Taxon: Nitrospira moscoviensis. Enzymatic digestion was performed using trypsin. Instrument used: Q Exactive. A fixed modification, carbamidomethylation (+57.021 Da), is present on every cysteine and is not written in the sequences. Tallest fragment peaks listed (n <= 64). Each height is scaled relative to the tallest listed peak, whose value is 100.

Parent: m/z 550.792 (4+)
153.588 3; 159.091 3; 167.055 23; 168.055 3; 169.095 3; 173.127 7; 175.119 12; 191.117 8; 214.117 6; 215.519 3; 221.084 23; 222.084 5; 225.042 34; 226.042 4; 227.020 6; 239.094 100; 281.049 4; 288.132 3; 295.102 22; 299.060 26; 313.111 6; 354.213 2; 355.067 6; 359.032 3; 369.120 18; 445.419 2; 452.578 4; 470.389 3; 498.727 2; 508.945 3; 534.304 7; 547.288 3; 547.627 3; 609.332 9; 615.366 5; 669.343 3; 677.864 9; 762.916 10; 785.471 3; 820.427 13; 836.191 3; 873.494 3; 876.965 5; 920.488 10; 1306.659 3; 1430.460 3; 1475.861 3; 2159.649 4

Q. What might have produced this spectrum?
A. {"AAAFSLDGLHSTRPIEYPVR": 0.99}

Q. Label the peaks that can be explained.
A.
175.119	y1
214.117	b3
354.213	y3-17
508.945	y13(3+)
534.304	y4
547.288	y14(3+)
547.627	y14(3+)+i
609.332	y10(2+)
669.343	y11-17(2+)
677.864	y11(2+)
762.916	y13(2+)
820.427	y14(2+)
876.965	y15(2+)
920.488	y16(2+)

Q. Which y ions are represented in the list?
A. y1, y4, y10, y11, y13, y14, y15 and y16.

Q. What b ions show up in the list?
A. b3.